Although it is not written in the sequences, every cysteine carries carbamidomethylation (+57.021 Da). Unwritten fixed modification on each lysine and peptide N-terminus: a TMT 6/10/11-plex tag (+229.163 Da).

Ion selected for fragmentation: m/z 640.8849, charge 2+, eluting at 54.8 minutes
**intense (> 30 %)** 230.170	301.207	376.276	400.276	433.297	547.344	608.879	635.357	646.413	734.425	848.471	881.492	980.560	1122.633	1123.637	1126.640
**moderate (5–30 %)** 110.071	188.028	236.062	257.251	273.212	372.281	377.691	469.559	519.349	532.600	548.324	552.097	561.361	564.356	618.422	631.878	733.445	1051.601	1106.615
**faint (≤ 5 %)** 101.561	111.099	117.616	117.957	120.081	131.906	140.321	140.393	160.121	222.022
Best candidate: AVFVSDGK - 0.99
Chemical formula: C53[13C]8H99N11[15N]2O16; Mass error: +0.8 ppm; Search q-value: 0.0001; Protein's organism: Felis catus
Identified fragments: 120.081 [imm F] | 230.170 [whole tag] | 273.212 [a1] | 301.207 [b1] | 372.281 [a2] | 376.276 [y1] | 400.276 [b2] | 433.297 [y2] | 519.349 [a3] | 547.344 [b3] | 548.324 [y3] | 618.422 [a4] | 631.878 [prec-H2O^2] | 635.357 [y4] | 646.413 [b4] | 733.445 [b5] | 734.425 [y5] | 848.471 [b6] | 881.492 [y6] | 980.560 [y7]

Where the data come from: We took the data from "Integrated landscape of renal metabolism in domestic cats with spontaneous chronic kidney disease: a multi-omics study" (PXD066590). Biological source: Felis catus. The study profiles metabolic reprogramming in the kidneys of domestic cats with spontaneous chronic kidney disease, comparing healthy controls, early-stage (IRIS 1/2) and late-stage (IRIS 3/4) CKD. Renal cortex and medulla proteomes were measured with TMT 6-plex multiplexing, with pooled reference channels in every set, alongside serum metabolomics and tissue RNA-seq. Sample details: material: kidney medulla. Enzyme: trypsin. Source instrument: Orbitrap Fusion Lumos.